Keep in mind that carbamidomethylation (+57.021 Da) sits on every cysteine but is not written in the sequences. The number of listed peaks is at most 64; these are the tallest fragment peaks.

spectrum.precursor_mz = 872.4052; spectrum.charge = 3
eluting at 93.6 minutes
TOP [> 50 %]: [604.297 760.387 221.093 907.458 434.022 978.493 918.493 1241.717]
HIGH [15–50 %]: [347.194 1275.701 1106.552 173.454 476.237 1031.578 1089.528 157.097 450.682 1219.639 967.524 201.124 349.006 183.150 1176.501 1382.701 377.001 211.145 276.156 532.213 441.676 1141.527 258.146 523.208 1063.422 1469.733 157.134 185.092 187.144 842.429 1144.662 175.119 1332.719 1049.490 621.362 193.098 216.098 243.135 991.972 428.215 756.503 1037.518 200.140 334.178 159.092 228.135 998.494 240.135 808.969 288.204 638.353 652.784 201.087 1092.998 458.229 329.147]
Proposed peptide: YGIPSN[+0.9840]GTMSHSYIQAFGVGAEAEK
Confidence in the match: confident, 98%
Chemical formula: C115H171N29O39S | Calculated mass: 2614.2010 Da | Precursor mass error: -2.8 ppm | Share of listed intensity explained: 51% | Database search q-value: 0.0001 | From protein: Nicotinate phosphoribosyltransferase (pncB, D5RBZ8) | Organism: Fusobacterium nucleatum
Peaks accounted for: 157.097 -> int(GV) | 183.150 -> int(IP-CO) | 185.092 -> int(PS) | 193.098 -> a2 | 201.087 -> int(AE) | 211.145 -> int(IP) | 221.093 -> b2 | 228.135 -> int(VGA) | 258.146 -> y2-H2O | 276.156 -> y2 | 329.147 -> int(GAEA) | 334.178 -> b3 | 347.194 -> y3 | 458.229 -> y4-H2O | 476.237 -> y4 | 604.297 -> y6 | 760.387 -> y8 | 907.458 -> y9 | 978.493 -> y10 | 991.972 -> y19++ | 1049.490 -> y20++ | 1089.528 -> y11-NH3 | 1092.998 -> y21++ | 1106.552 -> y11 | 1141.527 -> y22++ | 1219.639 -> y12 | 1382.701 -> y13 | 1469.733 -> y14

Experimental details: Derived from Fusobacterium nucleatum subsp. nucleatum ATCC 23726. Proteins were digested with trypsin. The mass spectrometer used was Orbitrap Fusion, with HCD as the fragmentation method.